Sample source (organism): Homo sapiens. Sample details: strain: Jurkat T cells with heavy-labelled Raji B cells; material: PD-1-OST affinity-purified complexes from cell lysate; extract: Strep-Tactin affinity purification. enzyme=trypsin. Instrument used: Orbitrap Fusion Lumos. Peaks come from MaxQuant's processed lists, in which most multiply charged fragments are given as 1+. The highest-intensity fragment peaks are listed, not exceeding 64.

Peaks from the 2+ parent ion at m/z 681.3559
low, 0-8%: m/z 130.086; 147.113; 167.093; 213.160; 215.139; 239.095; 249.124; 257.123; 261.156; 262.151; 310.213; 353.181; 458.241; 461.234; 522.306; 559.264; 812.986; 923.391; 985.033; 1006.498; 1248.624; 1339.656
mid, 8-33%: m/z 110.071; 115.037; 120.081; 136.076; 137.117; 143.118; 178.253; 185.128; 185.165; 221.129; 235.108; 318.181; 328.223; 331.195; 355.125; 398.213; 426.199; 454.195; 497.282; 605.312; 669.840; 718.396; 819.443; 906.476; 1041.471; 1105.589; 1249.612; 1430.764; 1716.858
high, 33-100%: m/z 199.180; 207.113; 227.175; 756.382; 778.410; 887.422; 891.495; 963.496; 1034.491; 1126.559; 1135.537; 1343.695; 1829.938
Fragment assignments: {"y(3)+": 398.213, "y(4)+": 497.282, "y(7)+": 756.382, "y(8)+": 887.422, "y(9)+": 1034.491, "y(10)+": 1135.537, "y(11)+": 1248.624, "b(2)+": 227.175, "b(3)+": 328.223, "y(1)-H2O+": 137.117, "y(10)-H2O++": 559.264, "b(3)-H2O+": 310.213, "a(2)+": 199.180, "imm F": 120.081}
Matches:
1. LLTFMGMAVENK[+8.0142] | 99%
Molecular formula: C54[13C]6H100N12[15N]2O17S2
Calculated monoisotopic mass: 1360.6974 Da
Precursor mass error: -0.1 ppm
Intensity explained: 30%
Backbone bonds with an ion: 7 of 11
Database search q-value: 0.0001
From protein: Eukaryotic translation initiation factor 3 subunit M (EIF3M, Q7L2H7)
Residues: 279-290
Precursor neutral mass: 1360.697 Da